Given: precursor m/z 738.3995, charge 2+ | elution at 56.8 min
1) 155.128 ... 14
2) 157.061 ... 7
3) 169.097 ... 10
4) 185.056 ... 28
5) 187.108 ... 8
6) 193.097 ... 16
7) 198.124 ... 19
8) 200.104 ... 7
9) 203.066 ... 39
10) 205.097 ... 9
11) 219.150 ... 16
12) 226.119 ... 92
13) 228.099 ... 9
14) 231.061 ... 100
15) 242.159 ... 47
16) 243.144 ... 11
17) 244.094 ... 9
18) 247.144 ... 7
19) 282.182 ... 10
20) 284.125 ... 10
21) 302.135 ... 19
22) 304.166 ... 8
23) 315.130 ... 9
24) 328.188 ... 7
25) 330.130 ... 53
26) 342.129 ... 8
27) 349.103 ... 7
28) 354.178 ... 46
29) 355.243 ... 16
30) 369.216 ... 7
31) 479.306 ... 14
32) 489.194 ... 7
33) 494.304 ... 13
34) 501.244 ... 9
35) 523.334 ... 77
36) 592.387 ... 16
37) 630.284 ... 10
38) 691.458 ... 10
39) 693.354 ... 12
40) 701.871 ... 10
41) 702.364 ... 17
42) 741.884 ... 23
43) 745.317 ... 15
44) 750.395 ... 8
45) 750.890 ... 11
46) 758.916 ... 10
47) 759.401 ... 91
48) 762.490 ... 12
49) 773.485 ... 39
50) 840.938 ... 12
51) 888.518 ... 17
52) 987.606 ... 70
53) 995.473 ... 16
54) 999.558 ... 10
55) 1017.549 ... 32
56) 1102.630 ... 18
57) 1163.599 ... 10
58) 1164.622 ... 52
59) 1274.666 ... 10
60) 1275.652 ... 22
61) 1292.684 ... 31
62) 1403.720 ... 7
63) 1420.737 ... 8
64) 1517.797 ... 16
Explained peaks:
479.306	y5
592.387	y6 +L
691.458	y7 +V
762.490	y8 +A
987.606	y10 +PQ
494.304	y10 2+
1102.630	y11 +D
489.194	b5
157.061	b2-H2O
228.099	b3-H2O
Rank 1: SSAQDPQAVLGALGR[Label:13C(6)] - fairly high, 90%
Chemical formula: C55[13C]6H104N20O22
Theoretical neutral mass: 1474.7835 Da
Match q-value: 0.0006
Protein match: Valine--tRNA ligase (VARS1, P26640)
Species: Homo sapiens
Order not fixed by the main ion series: S1-Q4, P6-Q7, G11-R15

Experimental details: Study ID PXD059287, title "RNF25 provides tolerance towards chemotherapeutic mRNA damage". Taxonomy: Homo sapiens. Sample details: strain: HAP1; material: cells; dose: 5 µM; time: 4 hours; extract: diGly (ubiquitin remnant) peptide enrichment. Digestion protease: trypsin. Acquisition details: instrument Q Exactive Plus, fragmentation HCD.